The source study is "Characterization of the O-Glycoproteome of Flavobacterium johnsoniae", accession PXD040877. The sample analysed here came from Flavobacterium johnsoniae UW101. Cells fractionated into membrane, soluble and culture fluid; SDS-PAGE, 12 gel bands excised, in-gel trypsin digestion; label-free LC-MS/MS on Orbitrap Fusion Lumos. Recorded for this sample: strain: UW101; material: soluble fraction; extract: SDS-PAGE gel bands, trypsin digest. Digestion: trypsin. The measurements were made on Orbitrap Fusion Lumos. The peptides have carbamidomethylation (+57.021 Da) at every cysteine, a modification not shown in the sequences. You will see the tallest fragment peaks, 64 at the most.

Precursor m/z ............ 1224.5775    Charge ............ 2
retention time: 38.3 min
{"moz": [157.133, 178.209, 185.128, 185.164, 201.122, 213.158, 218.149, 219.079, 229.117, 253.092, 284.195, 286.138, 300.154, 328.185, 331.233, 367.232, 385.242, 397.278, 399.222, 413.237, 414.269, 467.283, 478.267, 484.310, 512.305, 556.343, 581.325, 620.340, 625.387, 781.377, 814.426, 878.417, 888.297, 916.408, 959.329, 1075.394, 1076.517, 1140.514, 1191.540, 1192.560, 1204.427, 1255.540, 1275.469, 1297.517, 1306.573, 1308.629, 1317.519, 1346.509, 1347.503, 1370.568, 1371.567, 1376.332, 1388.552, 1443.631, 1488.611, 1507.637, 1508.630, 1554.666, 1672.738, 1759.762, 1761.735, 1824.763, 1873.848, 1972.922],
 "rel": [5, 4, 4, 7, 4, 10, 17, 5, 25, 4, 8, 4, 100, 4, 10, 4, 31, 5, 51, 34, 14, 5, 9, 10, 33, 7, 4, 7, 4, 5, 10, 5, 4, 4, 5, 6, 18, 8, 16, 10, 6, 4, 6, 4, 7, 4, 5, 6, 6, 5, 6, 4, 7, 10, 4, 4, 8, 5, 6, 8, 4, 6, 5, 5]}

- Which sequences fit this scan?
  - IDAIVISTQHDDFDEEAAM(+15.99)LAK (confidence 0.99)

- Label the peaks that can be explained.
  int AI-CO = 157.133, int AI = 185.128, int IV-CO = 185.164, a2+ = 201.122, int IV = 213.158, y2+ = 218.149, int AM(+15.99) = 219.079, b2+ = 229.117, int HD = 253.092, int AIV = 284.195, b3+ = 300.154, y3+ = 331.233, a4+ = 385.242, int AIVI = 397.278, int DAIV = 399.222, b4+ = 413.237, y4-CH4SO+ = 414.269, y4+ = 478.267, a5+ = 484.310, b5+ = 512.305, y6-CH4SO+ = 556.343, y6+ = 620.340, b6+ = 625.387, y8-CH4SO+ = 814.426, y8+ = 878.417, y10-CH4SO+ = 1076.517, y10+ = 1140.514, y11-CH4SO+ = 1191.540, y11+ = 1255.540, y12-CH4SO+ = 1306.573, b12+ = 1308.629, y12+ = 1370.568, y12+ isotope = 1371.567, y13-CH4SO+ = 1443.631, y13+ = 1507.637, y15-CH4SO+ = 1672.738, y16-CH4SO+ = 1759.762